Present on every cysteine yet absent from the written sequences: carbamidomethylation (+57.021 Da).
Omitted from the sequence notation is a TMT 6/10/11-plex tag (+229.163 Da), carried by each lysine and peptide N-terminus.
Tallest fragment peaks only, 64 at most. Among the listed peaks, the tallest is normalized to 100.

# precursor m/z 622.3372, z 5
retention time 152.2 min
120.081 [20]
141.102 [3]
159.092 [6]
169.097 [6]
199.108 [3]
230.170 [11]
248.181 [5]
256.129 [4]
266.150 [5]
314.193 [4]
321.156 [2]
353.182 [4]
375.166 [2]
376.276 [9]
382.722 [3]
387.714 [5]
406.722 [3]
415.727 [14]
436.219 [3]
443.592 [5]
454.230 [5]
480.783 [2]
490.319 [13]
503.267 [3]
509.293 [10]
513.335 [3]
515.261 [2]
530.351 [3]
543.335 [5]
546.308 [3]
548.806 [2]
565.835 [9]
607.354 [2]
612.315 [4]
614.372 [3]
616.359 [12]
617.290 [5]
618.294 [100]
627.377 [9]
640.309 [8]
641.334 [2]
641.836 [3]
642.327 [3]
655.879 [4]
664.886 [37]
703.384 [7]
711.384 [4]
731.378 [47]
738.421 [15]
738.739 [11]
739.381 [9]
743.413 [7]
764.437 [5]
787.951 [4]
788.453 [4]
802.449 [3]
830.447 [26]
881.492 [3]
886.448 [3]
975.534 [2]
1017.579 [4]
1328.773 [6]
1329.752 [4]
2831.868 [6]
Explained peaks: 376.276 = y1 +K | 490.319 = y2 +N | 627.377 = y3 +H | 314.193 = y3++ | 764.437 = y4 +H | 382.722 = y4++ | 503.267 = b3 +ADS | 618.294 = b4 +D | 731.378 = b5 +I | 830.447 = b6 +V | 1017.579 = y7-CH4SO | 1328.773 = y10-CH4SO | 703.384 = a5 | 802.449 = a6 | 141.102 = int PA-CO | 169.097 = int PA | 199.108 = int PT | 256.129 = int PAS | 266.150 = int PPA | 353.182 = int PPAS | 375.166 = int STW | 454.230 = int PPAST | 640.309 = int PPASTW | 642.327 = int PASTWV | 120.081 = imm. F | 159.092 = imm. W | 230.170 = cleaved tag
Rank 1: ADSDIVPPASTWVFPTLGIM(+15.99)HHNK
P(correct): 0.75
Alternative assignments: ADSDIVPPASTWVFP(+15.99)TLGIMHHNK 0.05
Positional isomers that this scan does not fully resolve.

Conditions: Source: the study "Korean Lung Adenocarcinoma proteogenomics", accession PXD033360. The sample was obtained from Homo sapiens. Recorded for this sample: material: lung tissue; clinical group: never-smoker lung adenocarcinoma without EGFR or ALK alteration; extract: tryptic peptides, high-pH reversed-phase fraction, global proteome; fraction: 16. Cleavage enzyme: trypsin. Measured on Q Exactive (HCD).